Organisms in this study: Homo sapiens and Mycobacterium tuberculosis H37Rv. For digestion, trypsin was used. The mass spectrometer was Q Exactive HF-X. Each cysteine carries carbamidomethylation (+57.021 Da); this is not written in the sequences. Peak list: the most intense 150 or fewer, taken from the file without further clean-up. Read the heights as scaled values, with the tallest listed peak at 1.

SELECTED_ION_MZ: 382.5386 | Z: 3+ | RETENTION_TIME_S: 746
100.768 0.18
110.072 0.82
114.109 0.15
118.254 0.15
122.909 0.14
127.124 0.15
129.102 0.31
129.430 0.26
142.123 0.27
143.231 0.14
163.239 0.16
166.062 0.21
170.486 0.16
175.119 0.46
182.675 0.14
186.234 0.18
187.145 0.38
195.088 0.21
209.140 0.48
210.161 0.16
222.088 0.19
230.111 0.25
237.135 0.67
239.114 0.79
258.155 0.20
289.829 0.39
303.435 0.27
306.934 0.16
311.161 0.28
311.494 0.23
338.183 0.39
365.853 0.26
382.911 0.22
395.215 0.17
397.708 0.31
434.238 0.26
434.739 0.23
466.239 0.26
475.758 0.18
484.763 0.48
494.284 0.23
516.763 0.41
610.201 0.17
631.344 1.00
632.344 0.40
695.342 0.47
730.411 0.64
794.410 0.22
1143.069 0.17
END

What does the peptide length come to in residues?
Residues: 9.

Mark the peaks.
110.072 immonium H, 175.119 y(1), 187.145 a(2), 230.111 y(3)²⁺, 258.155 y(2)-CH4SO, 311.161 y(7)³⁺, 311.494 y(7)³⁺ 13C, 338.183 int. THV, 395.215 y(3)-CH4SO, 397.708 y(6)²⁺, 434.238 y(7)-CH4SO²⁺, 434.739 y(7)-CH4SO²⁺ 13C, 466.239 y(7)²⁺, 484.763 y(8)-CH4SO²⁺, 494.284 y(4)-CH4SO, 516.763 y(8)²⁺, 631.344 y(5)-CH4SO, 632.344 y(5)-CH4SO 13C, 695.342 y(5), 730.411 y(6)-CH4SO, 794.410 y(6)

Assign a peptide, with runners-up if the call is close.
1. ITHVHVHM[Oxidation]R (0.99)